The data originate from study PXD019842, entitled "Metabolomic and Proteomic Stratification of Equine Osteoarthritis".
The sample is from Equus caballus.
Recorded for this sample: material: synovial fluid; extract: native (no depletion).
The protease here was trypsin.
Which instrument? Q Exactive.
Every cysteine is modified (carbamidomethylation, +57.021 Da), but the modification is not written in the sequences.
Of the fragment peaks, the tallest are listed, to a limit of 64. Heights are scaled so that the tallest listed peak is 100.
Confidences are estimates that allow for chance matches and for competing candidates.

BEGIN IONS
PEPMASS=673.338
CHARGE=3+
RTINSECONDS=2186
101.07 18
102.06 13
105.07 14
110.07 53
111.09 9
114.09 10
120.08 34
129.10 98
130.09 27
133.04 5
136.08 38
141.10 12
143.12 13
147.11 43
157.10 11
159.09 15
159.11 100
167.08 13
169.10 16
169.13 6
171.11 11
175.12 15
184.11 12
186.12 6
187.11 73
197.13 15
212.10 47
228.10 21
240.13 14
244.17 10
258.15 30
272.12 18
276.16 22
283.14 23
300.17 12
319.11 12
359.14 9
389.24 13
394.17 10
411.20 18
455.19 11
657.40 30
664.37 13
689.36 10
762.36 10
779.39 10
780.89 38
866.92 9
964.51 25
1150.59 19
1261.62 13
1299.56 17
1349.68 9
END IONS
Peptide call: VSVGDPNAQWGKDFQIEK
Probability: 0.99
Calculated mass: 2016.9905 Da
Bonds covered: 11 of 17
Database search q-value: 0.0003
Protein match: Complement C2 (C2, A0A3Q2IDE0)
Residues: 388-405
Taxon: Equus caballus
Observed mass: 2016.992 Da
Residues whose order the peaks leave open: V1-S2, G4-D5, P6-N7, A8-Q9, G11-K12, F14-Q15
Peak assignments: y1 (147.11); y2 (276.16); y3 (389.24); y5 (664.37); y6 (779.39); y8 (964.51); y9 (1150.59); y11 (1349.68); y13++ (780.89); y15++ (866.92); b2 (187.11); y1-H2O (129.10); y1-NH3 (130.09); y2-H2O (258.15); y10-NH3 (1261.62); b2-H2O (169.10); a2 (159.11); internal VG (157.10); internal PN-CO (184.11); internal GK (186.12); internal PN (212.10); internal VGD (272.12); internal PNA (283.14); internal PNAQ (411.20); imm(Q) (101.07); imm(E) (102.06); imm(F) (120.08); imm(W) (159.09)